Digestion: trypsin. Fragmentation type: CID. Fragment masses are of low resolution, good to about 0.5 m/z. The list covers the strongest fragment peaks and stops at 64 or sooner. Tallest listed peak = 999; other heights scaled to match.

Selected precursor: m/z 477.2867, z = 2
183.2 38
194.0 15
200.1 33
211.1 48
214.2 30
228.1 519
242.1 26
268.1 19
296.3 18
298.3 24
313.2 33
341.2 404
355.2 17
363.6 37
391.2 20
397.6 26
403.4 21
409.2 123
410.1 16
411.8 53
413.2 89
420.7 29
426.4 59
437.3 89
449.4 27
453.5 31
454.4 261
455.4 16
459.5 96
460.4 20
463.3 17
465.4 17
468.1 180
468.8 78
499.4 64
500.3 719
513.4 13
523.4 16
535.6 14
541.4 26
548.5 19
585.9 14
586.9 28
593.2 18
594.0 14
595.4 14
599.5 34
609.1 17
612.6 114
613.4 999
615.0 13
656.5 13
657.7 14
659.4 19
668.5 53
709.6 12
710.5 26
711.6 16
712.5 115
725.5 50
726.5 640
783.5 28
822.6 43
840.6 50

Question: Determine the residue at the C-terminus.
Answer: L/I = leucine or isoleucine.

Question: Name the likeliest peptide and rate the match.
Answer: LNIISDR(+10)L
How sure: confident, 99%

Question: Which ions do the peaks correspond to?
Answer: b2-NH3 at 211.1 | b2 at 228.1 | y2 at 298.3 | b3 at 341.2 | y3 at 413.2 | a4 at 426.4 | b4-NH3 at 437.3 | b4 at 454.4 | b4 iso1 at 455.4 | precursor-H2O²⁺ at 468.1 | y4 at 500.3 | b5 at 541.4 | y5 at 613.4 | y6 at 726.5 | y7 at 840.6